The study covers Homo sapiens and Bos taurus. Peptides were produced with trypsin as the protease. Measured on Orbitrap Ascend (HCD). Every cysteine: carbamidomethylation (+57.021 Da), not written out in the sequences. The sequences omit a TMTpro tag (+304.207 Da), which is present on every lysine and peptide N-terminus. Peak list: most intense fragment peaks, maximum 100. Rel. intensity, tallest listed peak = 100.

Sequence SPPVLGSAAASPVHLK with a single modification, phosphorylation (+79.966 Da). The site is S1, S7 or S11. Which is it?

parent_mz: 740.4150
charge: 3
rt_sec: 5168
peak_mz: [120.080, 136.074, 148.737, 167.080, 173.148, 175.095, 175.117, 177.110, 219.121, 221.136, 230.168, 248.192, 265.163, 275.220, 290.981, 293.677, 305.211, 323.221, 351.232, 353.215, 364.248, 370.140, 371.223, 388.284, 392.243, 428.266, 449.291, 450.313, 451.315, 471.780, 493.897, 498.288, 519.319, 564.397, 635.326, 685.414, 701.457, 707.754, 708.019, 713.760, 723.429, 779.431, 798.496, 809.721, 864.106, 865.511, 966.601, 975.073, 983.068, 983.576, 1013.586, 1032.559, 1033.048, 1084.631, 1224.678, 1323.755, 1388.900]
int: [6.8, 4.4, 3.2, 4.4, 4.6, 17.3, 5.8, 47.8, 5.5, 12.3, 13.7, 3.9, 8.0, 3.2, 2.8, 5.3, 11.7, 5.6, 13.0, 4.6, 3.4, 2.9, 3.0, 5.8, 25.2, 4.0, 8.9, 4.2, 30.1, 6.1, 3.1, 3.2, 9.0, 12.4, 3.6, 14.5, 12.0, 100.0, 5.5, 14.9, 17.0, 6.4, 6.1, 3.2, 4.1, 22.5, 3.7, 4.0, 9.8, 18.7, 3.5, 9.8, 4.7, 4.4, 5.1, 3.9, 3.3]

Checked against b8 at 1013.586 and b9 at 1084.631: S11 fits, no fit for S7. S11, not S1, is consistent with b1 at 392.243, b4 at 685.414 and b5 at 798.496. The residue carrying it is S11: SPPVLGSAAAS[Phospho]PVHLK.

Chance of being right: 99%
Identified fragments:
| m/z | ion |
|---|---|
| 305.211 | whole tag |
| 351.232 | y3^2 |
| 364.248 | a1 |
| 392.243 | b1 |
| 449.291 | y5^2 |
| 451.315 | y1 |
| 519.319 | y7-H3PO4^2 |
| 564.397 | y2 |
| 685.414 | b4 |
| 701.457 | y3 |
| 707.754 | p-H3PO4^3 |
| 779.431 | b14-H3PO4^2 |
| 798.496 | b5 |
| 865.511 | y15-H3PO4^2 |
| 966.601 | y6-H3PO4 |
| 1013.586 | b8 |
| 1084.631 | b9 |
| 1224.678 | b11-H3PO4 |
| 1323.755 | y11-H3PO4 |